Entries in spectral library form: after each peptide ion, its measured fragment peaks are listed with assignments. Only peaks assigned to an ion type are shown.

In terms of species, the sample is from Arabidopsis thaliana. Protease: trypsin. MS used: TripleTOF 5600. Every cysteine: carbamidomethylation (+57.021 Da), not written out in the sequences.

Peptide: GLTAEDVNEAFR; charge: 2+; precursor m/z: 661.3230
120.082   11 (imm F)
143.118   48 (a2)
171.113   25 (b2)
244.092   12 (int NE)
245.076   15 (int ED)
254.150   59 (b3-H2O)
272.159   53 (b3)
305.161   14 (y2-NH3)
316.115   17 (int AED)
322.185   27 (y2)
325.187   42 (b4-H2O)
343.200   15 (b4)
393.222   39 (y3)
454.226   20 (b5-H2O)
472.246   15 (b5)
522.268   24 (y4)
636.307   100 (y5)
652.323   21 (parent-H2O 2+)
686.341   22 (b7)
735.378   96 (y6)
850.405   94 (y7)
961.446   20 (y8-H2O)
979.448   84 (y8)
1050.491   67 (y9)
1151.522   30 (y10)
Match confidence: firm

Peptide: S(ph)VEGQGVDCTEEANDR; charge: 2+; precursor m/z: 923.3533
267.072   5 (b2)
290.149   8 (y2)
298.140   22 (b3-H3PO4)
355.163   14 (b4-H3PO4)
404.193   8 (y3)
475.225   26 (y4)
483.219   22 (b5-H3PO4)
540.245   18 (b6-H3PO4)
581.202   11 (b5)
604.274   14 (y5)
639.316   20 (b7-H3PO4)
733.315   29 (y6)
737.281   10 (b7)
754.327   5 (b8-H3PO4)
790.327   12 (y14 2+)
834.360   24 (y7)
852.310   5 (b8)
874.362   58 (parent-H3PO4 2+)
914.824   9 (parent-NH3 2+)
994.391   25 (y8)
1091.391   8 (y9-H2O)
1109.420   100 (y9)
1208.470   16 (y10)
1265.510   71 (y11)
1344.531   5 (b13-H3PO4)
1376.547   6 (y12-NH3)
1450.581   37 (y13)
Match confidence: firm

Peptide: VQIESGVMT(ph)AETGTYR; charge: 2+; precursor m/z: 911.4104
211.107   17 (b2-NH3)
228.133   94 (b2)
321.153   13 (y2-NH3)
341.223   31 (b3)
496.256   52 (y4)
597.294   74 (y5)
614.308   13 (b6)
685.394   26 (a7)
713.375   35 (b7)
726.334   26 (y6)
797.387   22 (y7)
797.849   30 (y14 2+)
880.418   52 (y8-H3PO4)
902.403   35 (parent-H2O 2+)
978.399   35 (y8)
1011.451   91 (y9-H3PO4)
1096.487   26 (b10)
1109.440   35 (y9)
1110.540   22 (y10-H3PO4)
1167.574   13 (y11-H3PO4)
1208.501   26 (y10)
1254.567   100 (y12-H3PO4)
1265.520   49 (y11)
1352.569   37 (y12)
1383.609   22 (b13)
1463.573   26 (y13-H2O)
1481.626   71 (y13)
1496.739   32 (y14-H3PO4)
1594.707   45 (y14)
Match confidence: firm

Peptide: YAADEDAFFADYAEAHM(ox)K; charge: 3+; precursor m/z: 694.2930
120.080   34 (imm F)
136.075   72 (imm Y)
207.111   55 (a2)
235.106   72 (b2)
294.146   20 (y2)
306.146   17 (b3)
316.113   16 (int ADE)
360.107   23 (int DED)
367.209   14 (y3-CH4SO)
421.172   14 (b4)
431.144   32 (int ADED)
431.209   37 (y3)
438.245   16 (y4-CH4SO)
502.248   21 (y4)
631.287   29 (y5)
702.328   17 (y6)
865.387   18 (y7)
888.370   25 (y15 2+)
916.419   21 (y8-CH4SO)
959.403   29 (y17 2+)
987.461   31 (y9-CH4SO)
1051.451   56 (y9)
1198.525   50 (y10)
1216.490   14 (b11)
1281.602   14 (y11-CH4SO)
1345.605   27 (y11)
1531.636   23 (y13)
1660.718   17 (y14)
1846.771   100 (y16)
2080.861   82 (parent)
Match confidence: firm

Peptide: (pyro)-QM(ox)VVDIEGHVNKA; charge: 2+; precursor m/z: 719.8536
218.146   10 (y2)
259.077   74 (b2)
330.151   49 (a3)
332.197   14 (y3)
358.143   69 (b3)
423.201   14 (int EGHV)
429.218   16 (a4)
431.265   8 (y4)
457.218   31 (b4)
541.279   12 (y10 2+)
568.309   12 (y5)
572.237   43 (b5)
625.345   31 (y6)
687.856   47 (parent-CH4SO 2+)
711.346   10 (parent-NH3 2+)
754.383   35 (y7)
867.468   35 (y8)
965.466   10 (y9-NH3)
982.488   100 (y9)
1008.439   12 (b9)
1081.558   27 (y10)
1107.512   16 (b10)
1221.562   18 (b11)
Match confidence: firm